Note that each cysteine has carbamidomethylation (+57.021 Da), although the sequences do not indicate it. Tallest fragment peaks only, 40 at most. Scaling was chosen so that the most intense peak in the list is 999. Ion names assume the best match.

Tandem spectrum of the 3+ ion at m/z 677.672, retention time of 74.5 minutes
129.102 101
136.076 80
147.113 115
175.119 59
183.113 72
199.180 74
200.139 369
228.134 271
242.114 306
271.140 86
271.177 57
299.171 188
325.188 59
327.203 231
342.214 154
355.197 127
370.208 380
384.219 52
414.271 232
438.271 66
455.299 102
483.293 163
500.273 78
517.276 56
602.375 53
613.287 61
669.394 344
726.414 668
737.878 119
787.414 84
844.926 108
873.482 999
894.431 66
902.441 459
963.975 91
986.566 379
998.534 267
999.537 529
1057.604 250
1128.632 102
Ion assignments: 147.11 -> y1 | 737.88 -> y13++ | 787.41 -> y14++ | 844.93 -> y15++ | 902.44 -> y16++ | 228.13 -> b2 | 129.10 -> y1-H2O | 200.14 -> a2
Best hit: NLDDVLNTTRELDGQAEK
Match confidence: probable, 90%
Chemical formula: C83H139N25O34; Monoisotopic mass: 2029.9916 Da; Bonds covered: 5 of 17; From protein: Cysteine--tRNA ligase (cysS, A0A6N2X1I6)
Likely interfering peptide: AGVAAIFGPGTPVAK (2+, m/z 678.39): 299.17 -> b4 | 370.21 -> b5 | 414.27 -> y4 | 483.29 -> b6 | 669.39 -> y7 | 726.41 -> y8 | 873.48 -> y9 | 986.57 -> y10 | 1057.60 -> y11

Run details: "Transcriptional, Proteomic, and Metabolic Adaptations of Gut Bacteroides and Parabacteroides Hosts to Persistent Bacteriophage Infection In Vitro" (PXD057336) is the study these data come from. Proteins were digested with trypsin. Spectra were recorded on Orbitrap Exploris 480 using HCD fragmentation.